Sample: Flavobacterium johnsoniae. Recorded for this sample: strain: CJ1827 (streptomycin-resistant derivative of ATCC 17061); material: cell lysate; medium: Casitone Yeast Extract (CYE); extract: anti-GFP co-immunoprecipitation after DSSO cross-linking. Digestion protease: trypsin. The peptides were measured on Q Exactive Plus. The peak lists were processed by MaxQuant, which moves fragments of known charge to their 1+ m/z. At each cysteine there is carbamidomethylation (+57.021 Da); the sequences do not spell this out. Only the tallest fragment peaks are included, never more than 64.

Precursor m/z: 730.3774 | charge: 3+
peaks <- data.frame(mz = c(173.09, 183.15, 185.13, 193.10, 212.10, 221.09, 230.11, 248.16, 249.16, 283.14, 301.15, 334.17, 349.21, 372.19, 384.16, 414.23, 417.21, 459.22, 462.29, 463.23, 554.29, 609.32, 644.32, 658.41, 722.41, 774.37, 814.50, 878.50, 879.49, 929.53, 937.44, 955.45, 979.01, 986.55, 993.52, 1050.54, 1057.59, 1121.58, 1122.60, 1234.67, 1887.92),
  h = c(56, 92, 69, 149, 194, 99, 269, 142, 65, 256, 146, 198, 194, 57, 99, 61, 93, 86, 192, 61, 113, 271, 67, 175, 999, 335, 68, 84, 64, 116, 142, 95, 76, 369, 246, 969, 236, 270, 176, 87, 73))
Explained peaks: 248.16 y2; 349.21 y3; 462.29 y4; 609.32 y5; 722.41 y6; 878.50 y8; 993.52 y9; 1050.54 y10; 1121.58 y11; 1234.67 y12; 230.11 b3; 301.15 b4; 459.22 b6; 955.45 b10; 658.41 y6-CH4SO; 814.50 y8-CH4SO; 929.53 y9-CH4SO; 986.55 y10-CH4SO; 212.10 b3-H2O; 283.14 b4-H2O; 554.29 b7-H2O; 774.37 b9-H2O; 937.44 b10-H2O; 173.09 int(AT); 185.13 int(AL); 193.10 int(YG-CO); 221.09 int(YG); 334.17 int(LYG); 384.16 int(YGY); 417.21 int(GVLM[+15.9949])
Peptide call: GATASALYGYLAGN[+0.9840]GVLM[+15.9949]ITTK
Certainty: fairly confident
Precursor mass error: +0.8 ppm; Explained intensity: 86%; Source protein: SusC-like TonB-dependent receptor (Fjoh_0403, A5FMY7); Order not fixed by the main ion series: G1-T3, S5-A6, L7-Y10, G15-V16, T21-K22